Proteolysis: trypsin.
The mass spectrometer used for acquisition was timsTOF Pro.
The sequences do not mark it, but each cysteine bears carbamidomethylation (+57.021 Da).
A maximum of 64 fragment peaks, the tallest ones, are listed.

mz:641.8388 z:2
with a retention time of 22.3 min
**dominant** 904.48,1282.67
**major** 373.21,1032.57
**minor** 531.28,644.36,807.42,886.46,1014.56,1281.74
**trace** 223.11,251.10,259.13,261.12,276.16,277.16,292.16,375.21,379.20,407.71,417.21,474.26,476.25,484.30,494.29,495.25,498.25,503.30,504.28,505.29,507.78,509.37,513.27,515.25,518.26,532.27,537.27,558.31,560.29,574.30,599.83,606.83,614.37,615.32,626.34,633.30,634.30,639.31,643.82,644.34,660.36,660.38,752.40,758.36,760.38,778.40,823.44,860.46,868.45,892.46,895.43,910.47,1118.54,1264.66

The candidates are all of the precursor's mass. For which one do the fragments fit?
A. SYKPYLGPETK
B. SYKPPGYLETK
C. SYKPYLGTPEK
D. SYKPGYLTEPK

The answer is C. Compare the matched b and y ions: 12 for A, 7 for B, 14 for C and 9 for D.

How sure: firm
Ion assignments: y_2 (276.16); y_3 (373.21); y_4 (474.26); y_5 (531.28); y_6 (644.36); y_7 (807.42); y_8 (904.48); y_9 (1032.57); b_2 (251.10); b_3 (379.20); b_4 (476.25); b_5 (639.31); b_6 (752.40); b_8 (910.47); y_2-NH3 (259.13); y_5-H2O (513.27); y_8-H2O (886.46); y_9-H2O (1014.56); y_9-H2O++ (507.78); b_8-H2O (892.46); b_9-H2O++ (495.25); b_10-H2O (1118.54); a_2 (223.11); prec (1282.67); int PY (261.12); int YL (277.16); int YK (292.16)